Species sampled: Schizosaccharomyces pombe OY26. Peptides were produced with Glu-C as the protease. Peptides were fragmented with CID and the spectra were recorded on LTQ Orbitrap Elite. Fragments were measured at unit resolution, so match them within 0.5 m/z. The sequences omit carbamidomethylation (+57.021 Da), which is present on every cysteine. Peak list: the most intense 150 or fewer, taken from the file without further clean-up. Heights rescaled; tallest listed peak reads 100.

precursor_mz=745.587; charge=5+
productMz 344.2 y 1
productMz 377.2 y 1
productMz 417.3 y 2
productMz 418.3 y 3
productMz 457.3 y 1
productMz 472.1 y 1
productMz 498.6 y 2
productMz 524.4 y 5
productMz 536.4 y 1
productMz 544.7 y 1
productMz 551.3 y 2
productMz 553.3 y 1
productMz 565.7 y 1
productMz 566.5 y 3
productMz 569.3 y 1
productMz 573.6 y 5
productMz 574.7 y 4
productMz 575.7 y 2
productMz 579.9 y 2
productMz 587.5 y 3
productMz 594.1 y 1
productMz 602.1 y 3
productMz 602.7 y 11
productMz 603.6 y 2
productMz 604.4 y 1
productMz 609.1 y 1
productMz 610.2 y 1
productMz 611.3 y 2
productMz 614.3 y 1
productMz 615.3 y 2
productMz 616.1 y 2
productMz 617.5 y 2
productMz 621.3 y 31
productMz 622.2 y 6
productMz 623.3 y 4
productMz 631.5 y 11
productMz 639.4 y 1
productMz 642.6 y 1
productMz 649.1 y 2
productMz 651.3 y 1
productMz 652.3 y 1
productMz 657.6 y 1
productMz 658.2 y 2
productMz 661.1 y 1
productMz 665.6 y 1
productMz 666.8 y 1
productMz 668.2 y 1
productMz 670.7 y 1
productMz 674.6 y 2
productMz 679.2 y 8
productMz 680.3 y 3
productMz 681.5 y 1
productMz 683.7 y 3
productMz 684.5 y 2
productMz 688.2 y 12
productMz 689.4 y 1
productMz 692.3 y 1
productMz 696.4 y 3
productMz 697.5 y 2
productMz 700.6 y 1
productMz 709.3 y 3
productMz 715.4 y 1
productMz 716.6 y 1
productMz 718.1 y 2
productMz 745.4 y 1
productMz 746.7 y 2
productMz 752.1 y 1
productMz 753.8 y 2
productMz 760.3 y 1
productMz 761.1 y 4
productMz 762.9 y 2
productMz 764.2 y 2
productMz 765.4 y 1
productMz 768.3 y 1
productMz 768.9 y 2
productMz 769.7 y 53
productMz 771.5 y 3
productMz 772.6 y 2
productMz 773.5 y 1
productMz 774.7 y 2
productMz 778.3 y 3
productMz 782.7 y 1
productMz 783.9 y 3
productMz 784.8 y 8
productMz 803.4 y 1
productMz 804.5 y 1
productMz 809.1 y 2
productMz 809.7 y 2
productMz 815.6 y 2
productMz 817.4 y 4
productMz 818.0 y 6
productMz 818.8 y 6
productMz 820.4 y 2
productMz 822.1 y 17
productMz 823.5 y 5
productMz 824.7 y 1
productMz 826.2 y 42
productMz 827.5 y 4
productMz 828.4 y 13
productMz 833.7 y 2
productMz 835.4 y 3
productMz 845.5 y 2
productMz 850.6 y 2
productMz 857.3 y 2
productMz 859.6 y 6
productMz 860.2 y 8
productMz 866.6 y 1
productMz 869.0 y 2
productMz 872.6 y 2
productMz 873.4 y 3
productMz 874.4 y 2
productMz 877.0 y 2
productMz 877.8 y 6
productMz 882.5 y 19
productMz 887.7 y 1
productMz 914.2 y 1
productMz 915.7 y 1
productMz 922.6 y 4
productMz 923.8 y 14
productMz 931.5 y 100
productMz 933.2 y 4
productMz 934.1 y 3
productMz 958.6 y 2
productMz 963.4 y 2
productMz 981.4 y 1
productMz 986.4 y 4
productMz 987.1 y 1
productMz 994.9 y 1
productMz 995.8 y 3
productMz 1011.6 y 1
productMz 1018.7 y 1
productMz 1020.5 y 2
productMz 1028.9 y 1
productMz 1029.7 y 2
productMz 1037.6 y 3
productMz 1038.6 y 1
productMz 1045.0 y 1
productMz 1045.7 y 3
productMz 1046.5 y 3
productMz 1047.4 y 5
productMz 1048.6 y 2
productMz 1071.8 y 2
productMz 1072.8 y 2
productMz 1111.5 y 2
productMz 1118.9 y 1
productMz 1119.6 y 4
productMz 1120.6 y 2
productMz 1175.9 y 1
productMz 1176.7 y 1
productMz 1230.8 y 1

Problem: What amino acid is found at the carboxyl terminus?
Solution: Glutamate (E).

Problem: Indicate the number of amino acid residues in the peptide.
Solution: Number of residues: 32.

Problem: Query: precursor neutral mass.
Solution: 3722.899 Da, the result of (m/z minus 1.00728) times 5.

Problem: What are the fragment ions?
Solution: 602.7 y10^2; 621.3 y16^3; 631.5 b11^2; 688.2 b12^2; 769.7 y13^2; 817.4 y6-H2O; 822.1 y21^3; 826.2 y14^2; 835.4 y6; 882.5 y15^2; 923.8 b16-H2O^2; 1045.7 y18^2; 1047.4 y8

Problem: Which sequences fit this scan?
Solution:
* SLTDPSYKQQILIFTQPLIGNYGVPDCKKRDE, confident

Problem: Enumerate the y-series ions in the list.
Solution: y6, y8, y10, y13, y14, y15, y16, y18 and y21.